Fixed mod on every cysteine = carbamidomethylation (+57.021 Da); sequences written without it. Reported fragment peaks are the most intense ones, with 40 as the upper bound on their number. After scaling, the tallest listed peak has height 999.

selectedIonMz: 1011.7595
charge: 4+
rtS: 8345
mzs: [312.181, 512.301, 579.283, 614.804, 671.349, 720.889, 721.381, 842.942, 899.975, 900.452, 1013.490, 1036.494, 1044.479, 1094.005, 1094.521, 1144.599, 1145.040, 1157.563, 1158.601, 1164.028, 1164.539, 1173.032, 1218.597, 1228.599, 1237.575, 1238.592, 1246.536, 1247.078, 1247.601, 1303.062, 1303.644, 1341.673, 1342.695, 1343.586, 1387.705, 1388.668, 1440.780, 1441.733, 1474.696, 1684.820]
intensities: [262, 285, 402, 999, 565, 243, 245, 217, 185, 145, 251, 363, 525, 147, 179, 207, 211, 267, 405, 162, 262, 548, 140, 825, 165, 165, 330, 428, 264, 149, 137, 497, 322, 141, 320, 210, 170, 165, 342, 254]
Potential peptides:
1) QVFAENKDEIALVLFGT(-h2o)DGTDNPLSGGDQYQNITVHR, probability 30%
2) another sequence or form, probability 70%
Annotated peaks: 312.181 (y2) | 512.301 (y4) | 1158.601 (y9) | 1474.696 (y13) | 1684.820 (y15) | 1036.494 (y19++) | 1094.005 (y20++) | 1164.028 (y22++) | 1237.575 (y23++) | 1044.479 (b9-NH3) | 1157.563 (b10-NH3) | 579.283 (b10-NH3++) | 1228.599 (b11-NH3) | 614.804 (b11-NH3++) | 1341.673 (b12-NH3) | 671.349 (b12-NH3++) | 1164.539 (y22++ M+1)

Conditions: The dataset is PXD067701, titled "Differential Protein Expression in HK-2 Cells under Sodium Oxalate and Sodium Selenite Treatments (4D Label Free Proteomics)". The sample analysed here came from Homo sapiens. Conditions of this sample: strain: HK-2; material: cells. Proteolysis was carried out with trypsin. For these measurements the instrument was Q Exactive and fragmentation was done by HCD.